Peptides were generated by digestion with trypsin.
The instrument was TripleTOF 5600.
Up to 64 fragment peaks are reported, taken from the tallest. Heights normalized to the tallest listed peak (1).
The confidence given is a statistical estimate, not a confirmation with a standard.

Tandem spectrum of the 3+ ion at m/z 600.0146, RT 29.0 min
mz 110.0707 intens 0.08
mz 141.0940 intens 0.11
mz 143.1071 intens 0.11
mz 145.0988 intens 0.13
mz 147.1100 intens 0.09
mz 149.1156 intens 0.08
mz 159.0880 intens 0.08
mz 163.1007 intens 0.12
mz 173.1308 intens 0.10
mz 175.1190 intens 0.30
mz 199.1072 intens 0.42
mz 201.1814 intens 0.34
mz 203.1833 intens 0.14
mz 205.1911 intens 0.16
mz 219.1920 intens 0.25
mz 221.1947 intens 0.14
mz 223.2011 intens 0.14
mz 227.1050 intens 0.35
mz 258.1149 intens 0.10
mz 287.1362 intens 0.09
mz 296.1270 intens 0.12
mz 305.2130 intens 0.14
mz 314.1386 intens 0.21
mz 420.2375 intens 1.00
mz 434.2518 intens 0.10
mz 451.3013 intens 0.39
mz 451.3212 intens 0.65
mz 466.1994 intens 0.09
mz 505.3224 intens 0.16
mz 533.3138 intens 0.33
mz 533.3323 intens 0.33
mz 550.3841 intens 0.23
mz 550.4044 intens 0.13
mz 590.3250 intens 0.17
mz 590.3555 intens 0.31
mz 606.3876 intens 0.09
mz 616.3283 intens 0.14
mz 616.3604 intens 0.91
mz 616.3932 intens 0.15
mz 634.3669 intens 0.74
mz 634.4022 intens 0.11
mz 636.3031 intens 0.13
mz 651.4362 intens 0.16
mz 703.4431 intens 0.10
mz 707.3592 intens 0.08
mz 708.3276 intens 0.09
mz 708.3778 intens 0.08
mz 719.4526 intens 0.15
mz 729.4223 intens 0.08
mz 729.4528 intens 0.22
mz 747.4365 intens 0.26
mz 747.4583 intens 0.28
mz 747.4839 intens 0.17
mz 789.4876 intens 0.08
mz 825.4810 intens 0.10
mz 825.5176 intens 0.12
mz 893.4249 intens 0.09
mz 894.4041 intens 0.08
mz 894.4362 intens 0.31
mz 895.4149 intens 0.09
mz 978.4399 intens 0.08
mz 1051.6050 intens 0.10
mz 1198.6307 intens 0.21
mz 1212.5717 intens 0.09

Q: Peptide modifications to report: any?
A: Yes, report an iTRAQ 8-plex tag on the N-terminus and an iTRAQ 8-plex tag on K11.

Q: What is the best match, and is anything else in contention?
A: [+304.2054]-DLTIPESSTVK[+304.2054], confident, 99%

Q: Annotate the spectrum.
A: y1+ (451.3212), y2+ (550.3841), y3+ (651.4362), y7+ (1051.6050), b1+ (420.2375), b2+ (533.3323), b3+ (634.3669), b4+ (747.4583), y3-NH3+ (634.4022), b3-H2O+ (616.3604), b4-H2O+ (729.4528), a2+ (505.3224), a3+ (606.3876), PES-H2O internal (296.1270), PES internal (314.1386), cleaved tag (305.2130)

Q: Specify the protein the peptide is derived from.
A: Cytokine-like nuclear factor N-PAC (GLYR1, A0ABI7WF81), residues 180 to 190.

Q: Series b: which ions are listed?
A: b1, b2, b3 and b4.

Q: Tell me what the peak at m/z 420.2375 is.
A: The m/z 420.2375 peak is b1+, meaning the first residue (D), charge 1+.